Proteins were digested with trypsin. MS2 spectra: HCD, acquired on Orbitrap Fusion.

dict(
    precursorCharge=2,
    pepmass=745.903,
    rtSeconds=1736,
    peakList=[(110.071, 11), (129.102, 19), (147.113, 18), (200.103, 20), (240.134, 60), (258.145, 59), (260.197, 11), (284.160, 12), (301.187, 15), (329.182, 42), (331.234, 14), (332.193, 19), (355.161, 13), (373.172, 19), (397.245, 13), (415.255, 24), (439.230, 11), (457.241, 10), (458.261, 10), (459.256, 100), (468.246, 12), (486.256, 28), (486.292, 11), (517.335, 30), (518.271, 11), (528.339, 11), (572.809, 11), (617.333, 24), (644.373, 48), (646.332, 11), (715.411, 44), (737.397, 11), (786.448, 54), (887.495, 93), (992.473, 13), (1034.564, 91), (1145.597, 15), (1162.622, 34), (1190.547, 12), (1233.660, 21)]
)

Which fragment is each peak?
{"147.113": "y1", "459.256": "y4", "644.373": "y6", "715.411": "y7", "786.448": "y8", "887.495": "y9", "1034.564": "y10", "1162.622": "y11", "1233.660": "y12", "617.333": "y12²⁺", "258.145": "b3", "329.182": "b4", "457.241": "b5", "129.102": "y1-H2O", "1145.597": "y11-NH3", "572.809": "y11-H2O²⁺", "240.134": "b3-H2O", "439.230": "b5-H2O", "301.187": "a4", "200.103": "internal AQ"}

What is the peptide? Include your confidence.
* GSIAQFTAAGKPSQK: 99%

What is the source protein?
Pyruvate-ferredoxin/flavodoxin oxidoreductase (por, A0AA86AQI5, Sulfurospirillum multivorans), residues 1016 to 1030.